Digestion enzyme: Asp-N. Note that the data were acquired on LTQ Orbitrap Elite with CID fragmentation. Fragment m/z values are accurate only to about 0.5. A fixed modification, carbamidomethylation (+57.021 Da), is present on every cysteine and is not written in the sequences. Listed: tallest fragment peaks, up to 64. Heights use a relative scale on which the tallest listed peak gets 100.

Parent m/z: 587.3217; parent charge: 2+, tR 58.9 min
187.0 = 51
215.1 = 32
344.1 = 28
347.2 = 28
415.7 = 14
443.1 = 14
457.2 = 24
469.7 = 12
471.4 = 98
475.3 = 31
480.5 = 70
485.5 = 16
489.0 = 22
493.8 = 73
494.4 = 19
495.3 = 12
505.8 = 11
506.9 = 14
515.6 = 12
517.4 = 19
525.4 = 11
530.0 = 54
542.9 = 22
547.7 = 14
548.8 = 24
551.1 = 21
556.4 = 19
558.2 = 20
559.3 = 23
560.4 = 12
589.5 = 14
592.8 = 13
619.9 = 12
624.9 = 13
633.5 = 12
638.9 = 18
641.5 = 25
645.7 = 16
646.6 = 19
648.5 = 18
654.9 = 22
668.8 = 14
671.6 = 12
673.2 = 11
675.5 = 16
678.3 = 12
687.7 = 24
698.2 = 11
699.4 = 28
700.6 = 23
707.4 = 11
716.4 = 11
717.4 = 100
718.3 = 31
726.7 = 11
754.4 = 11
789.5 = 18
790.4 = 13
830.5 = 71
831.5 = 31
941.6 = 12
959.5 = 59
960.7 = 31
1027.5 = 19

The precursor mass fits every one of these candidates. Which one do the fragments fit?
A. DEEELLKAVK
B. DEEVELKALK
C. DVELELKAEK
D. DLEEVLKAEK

DVELELKAEK, option C.

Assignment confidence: almost certain
Interpreted peaks:
187.0 a2
215.1 b2
344.1 b3
347.2 y3
415.7 y7^2+
457.2 b4
475.3 y4
480.5 y8^2+
530.0 y9^2+
699.4 b6 or y6-H2O
717.4 y6
718.3 y6 isotope
830.5 y7
831.5 y7 isotope
941.6 y8-H2O
959.5 y8
960.7 y8 isotope
1027.5 b9